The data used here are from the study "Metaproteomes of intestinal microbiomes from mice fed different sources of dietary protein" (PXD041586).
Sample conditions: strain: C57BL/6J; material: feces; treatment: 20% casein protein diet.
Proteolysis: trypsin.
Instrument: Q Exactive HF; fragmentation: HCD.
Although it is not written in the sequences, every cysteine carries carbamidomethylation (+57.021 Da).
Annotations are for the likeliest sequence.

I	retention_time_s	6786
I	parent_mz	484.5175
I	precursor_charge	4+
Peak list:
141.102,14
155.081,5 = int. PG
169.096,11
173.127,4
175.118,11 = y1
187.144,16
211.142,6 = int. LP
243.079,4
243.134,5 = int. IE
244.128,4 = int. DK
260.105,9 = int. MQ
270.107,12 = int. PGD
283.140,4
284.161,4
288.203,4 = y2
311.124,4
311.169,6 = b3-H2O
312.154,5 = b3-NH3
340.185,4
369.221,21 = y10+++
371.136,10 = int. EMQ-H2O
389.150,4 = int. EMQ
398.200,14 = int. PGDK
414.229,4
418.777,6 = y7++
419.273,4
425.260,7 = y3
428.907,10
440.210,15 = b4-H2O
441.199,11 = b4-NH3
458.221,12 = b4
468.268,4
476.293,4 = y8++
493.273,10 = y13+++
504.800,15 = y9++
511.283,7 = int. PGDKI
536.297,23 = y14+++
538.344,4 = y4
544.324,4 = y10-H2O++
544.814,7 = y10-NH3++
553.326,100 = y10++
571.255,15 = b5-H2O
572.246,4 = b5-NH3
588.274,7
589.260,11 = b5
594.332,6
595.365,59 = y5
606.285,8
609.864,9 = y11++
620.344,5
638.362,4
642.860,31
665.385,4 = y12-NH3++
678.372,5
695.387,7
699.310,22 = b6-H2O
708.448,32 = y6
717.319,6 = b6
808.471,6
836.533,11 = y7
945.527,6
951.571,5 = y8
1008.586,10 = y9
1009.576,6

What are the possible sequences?
* QSIEMQLPGDKIGLHLR	very strong, 99%

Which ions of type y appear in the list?
y1, y2, y3, y4, y5, y6, y7, y8, y9, y10, y11, y13 and y14.

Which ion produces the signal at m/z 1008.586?
At m/z 1008.586: y9, corresponding to the last 9 residues (GDKIGLHLR), charge 1+.

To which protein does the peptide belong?
Sucrase-isomaltase, intestinal (Mgam, A0A571BF69, Mus musculus), residues 774 to 790.